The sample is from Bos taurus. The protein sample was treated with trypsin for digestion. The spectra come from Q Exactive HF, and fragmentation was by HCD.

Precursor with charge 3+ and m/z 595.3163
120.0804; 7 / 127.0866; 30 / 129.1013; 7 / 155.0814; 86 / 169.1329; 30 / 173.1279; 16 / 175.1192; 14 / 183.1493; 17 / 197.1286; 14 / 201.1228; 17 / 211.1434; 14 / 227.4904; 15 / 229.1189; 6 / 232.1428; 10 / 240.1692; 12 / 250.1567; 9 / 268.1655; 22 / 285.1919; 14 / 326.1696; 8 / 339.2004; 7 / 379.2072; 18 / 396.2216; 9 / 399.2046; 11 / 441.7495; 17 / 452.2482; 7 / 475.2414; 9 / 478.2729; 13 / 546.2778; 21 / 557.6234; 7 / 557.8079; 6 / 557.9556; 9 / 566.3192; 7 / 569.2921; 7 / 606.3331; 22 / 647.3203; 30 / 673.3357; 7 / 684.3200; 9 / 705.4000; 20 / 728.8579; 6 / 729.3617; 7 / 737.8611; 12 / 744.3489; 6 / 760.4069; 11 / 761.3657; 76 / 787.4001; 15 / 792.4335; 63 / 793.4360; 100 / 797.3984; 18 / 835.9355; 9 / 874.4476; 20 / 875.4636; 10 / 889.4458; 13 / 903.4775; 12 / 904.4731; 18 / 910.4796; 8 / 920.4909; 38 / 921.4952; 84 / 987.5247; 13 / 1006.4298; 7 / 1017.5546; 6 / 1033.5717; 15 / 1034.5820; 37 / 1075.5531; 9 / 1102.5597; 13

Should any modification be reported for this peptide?
The answer is no.

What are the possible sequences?
1) IPVEDKDLINTANWR (prob. 99%)

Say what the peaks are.
175.1192 = y1, 183.1493 = a2, 211.1434 = b2, 326.1696 = PVE internal, 399.2046 = b7++, 475.2414 = y3, 546.2778 = y4, 557.6234 = y14+++, 557.9556 = y14+++ iso1, 569.2921 = PVEDK internal, 647.3203 = y5, 673.3357 = y11++, 684.3200 = PVEDKD internal, 728.8579 = y12-H2O++, 729.3617 = y12-NH3++, 737.8611 = y12++, 744.3489 = y6-NH3, 761.3657 = y6, 787.4001 = y13++, 797.3984 = b7, 835.9355 = y14++, 874.4476 = y7, 910.4796 = b8, 987.5247 = y8, 1102.5597 = y9
Likely co-fragmented peptide: GPLQSVQVFGR, 2+, precursor 594.33. Ions: 155.0814 = b2, 268.1655 = b3, 379.2072 = y3, 396.2216 = b4, 478.2729 = y4, 606.3331 = y5, 705.4000 = y6, 792.4335 = y7, 920.4909 = y8, 1033.5717 = y9